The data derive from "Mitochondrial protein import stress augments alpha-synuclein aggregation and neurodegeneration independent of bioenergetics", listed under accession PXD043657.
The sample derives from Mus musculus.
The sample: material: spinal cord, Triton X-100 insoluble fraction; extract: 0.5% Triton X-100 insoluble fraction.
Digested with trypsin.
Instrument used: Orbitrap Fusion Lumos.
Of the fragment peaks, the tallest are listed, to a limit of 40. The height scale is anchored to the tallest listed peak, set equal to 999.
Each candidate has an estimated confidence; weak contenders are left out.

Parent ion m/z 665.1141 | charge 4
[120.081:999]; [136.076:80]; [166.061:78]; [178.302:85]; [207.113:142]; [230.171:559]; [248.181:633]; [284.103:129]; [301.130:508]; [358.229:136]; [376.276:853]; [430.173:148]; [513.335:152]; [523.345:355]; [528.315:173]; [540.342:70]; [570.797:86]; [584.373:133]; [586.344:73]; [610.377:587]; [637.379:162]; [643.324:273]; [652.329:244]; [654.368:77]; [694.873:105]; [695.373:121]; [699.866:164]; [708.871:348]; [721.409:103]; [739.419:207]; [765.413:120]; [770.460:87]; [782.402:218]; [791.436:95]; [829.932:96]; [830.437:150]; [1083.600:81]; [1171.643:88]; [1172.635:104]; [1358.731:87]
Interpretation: (tmt)-YHEQLSTQSLIELFESFK(tmt) (0.99)
Molecular formula: C117[13C]8H191N25[15N]2O36
Calculated monoisotopic mass: 2656.4154 Da
Precursor mass error: +4.5 ppm
Share of listed intensity explained: 58%
Bonds covered: 9 of 17
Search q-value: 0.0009
Peak annotations: F immonium (120.081), Y immonium (136.076), tag ion (230.171), y1 (376.276), y2 (523.345), y3 (610.377), b9-H2O++ (643.324), b9++ (652.329), b10-H2O++ (699.866), b10++ (708.871), y10++ (721.409), y4 (739.419), b11++ (765.413), b12++ (829.932), b12++ iso1 (830.437)